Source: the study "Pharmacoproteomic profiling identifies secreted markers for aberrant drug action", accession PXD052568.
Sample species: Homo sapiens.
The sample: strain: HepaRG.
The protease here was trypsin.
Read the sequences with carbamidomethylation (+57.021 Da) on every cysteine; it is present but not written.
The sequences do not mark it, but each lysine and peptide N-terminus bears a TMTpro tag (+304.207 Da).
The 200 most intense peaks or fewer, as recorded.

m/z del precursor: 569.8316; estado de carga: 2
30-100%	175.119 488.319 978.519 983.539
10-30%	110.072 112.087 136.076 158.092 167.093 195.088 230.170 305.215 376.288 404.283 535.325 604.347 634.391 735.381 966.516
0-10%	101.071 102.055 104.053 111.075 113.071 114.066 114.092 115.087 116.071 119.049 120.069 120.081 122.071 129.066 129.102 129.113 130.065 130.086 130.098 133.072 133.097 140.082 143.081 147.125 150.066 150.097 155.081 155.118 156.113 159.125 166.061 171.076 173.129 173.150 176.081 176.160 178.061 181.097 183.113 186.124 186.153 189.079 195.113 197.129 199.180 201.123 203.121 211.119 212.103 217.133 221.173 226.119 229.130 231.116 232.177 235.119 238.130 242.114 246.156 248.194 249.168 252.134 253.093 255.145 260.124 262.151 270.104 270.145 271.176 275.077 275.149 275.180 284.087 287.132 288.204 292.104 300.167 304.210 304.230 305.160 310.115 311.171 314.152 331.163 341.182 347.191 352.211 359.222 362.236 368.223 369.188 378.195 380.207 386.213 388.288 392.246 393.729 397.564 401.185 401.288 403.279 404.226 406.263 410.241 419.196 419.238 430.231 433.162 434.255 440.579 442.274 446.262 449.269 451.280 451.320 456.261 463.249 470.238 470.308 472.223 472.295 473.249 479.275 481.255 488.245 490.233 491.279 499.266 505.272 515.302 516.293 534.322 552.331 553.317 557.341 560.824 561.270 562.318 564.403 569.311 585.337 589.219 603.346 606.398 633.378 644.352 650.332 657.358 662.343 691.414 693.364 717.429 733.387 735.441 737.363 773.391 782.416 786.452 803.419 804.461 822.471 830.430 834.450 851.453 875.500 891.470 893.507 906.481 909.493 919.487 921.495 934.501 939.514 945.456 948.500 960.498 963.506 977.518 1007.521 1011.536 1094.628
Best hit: VMVTSAAR
Match probability: 0.99
Modified residues: only the fixed ones | Bond coverage: 7 of 7 | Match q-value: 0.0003 | Precursor neutral mass: 1137.649 Da | Order not shown by the fragments: none
Ion assignments: 175.119 = y1 +R, 246.156 = y2 +A, 404.226 = y4 +SA, 505.272 = y5 +T, 604.347 = y6 +V, 735.381 = y7 +M, 404.283 = b1 +V, 535.325 = b2 +M, 634.391 = b3 +V, 735.441 = b4 +T, 822.471 = b5 +S, 893.507 = b6 +A, 158.092 = y1-NH3, 229.130 = y2-NH3, 300.167 = y3-NH3, 386.213 = y4-H2O, 488.245 = y5-NH3, 717.429 = b4-H2O, 804.461 = b5-H2O, 875.500 = b6-H2O, 376.288 = a1, 606.398 = a3, 560.824 = parent-H2O^2, 242.114 = internal TSA-H2O, 260.124 = internal TSA, 331.163 = internal TSAA, 419.196 = internal MVTS, 104.053 = M immonium, 112.087 = R-NH3 immonium, 129.113 = R immonium, 305.215 = tag ion